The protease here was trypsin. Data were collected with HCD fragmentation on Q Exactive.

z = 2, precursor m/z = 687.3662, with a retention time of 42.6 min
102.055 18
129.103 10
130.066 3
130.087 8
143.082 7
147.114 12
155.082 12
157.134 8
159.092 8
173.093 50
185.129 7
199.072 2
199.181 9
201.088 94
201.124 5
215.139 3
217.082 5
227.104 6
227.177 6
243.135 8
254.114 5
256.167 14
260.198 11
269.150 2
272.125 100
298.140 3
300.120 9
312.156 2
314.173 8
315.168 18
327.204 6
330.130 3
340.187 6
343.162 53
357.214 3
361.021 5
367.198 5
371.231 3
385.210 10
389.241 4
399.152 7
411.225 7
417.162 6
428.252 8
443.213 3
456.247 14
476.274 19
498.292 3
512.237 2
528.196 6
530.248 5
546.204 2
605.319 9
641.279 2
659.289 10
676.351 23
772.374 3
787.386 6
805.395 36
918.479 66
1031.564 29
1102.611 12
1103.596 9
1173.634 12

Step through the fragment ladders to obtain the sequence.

Taking the precursor at m/z 687.3662 with its charge of 2+, we get a neutral mass of 1372.718 Da.

Stepping through the y ions from the C-terminus, beginning from water plus a proton (19.018):
y1 147.114: +128.096 = K
y2 260.198: +113.084 = L/I
y3 389.241: +129.043 = E
y4 476.274: +87.033 = S
y5 605.319: +129.045 = E
y6 676.351: +71.032 = A
y7 805.395: +129.044 = E
y8 918.479: +113.084 = L/I
y9 1031.564: +113.085 = L/I
y10 1102.611: +71.047 = A
y11 1173.634: +71.023 = A
Last y ion to MH+: 200.09 = perhaps A + E (order unknown)

The b-ion series, read from the N-terminus, with a start of 1.007 (one proton):
b2 201.088: +200.081 = perhaps A + E, or C + P (order unknown)
b3 272.125: +71.037 = A
b4 343.162: +71.037 = A
b5 456.247: +113.085 = L/I

Sequence with mass gaps: [200.081 Da]AALLEAESELK. Leu and Ile weigh the same, so both are written L.

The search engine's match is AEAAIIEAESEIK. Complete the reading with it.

200.081 Da is AE, whose residues add up to 200.080.
Peptide mass: 1372.709 Da (calculated).

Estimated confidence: secure
Explained peaks:
| m/z | ion |
|---|---|
| 102.055 | immonium E |
| 129.103 | y1-H2O |
| 130.087 | y1-NH3 |
| 143.082 | AA internal |
| 147.114 | y1 |
| 157.134 | AI-CO internal |
| 173.093 | a2 |
| 185.129 | AI internal |
| 199.072 | ES-H2O internal |
| 199.181 | II-CO internal |
| 201.088 | b2 |
| 215.139 | IE-CO internal |
| 217.082 | ES internal |
| 227.177 | II internal |
| 243.135 | IE internal |
| 254.114 | b3-H2O |
| 256.167 | AAI internal |
| 260.198 | y2 |
| 272.125 | b3 |
| 314.173 | IEA internal |
| 315.168 | a4 |
| 330.130 | EAE internal |
| 343.162 | b4 |
| 371.231 | y3-H2O |
| 385.210 | EAAI internal |
| 389.241 | y3 |
| 417.162 | EAES internal |
| 428.252 | a5 |
| 443.213 | IEAE internal |
| 456.247 | b5 |
| 476.274 | y4 |
| 605.319 | y5 |
| 676.351 | y6 |
| 787.386 | y7-H2O |
| 805.395 | y7 |
| 918.479 | y8 |
| 1031.564 | y9 |
| 1102.611 | y10 |
| 1173.634 | y11 |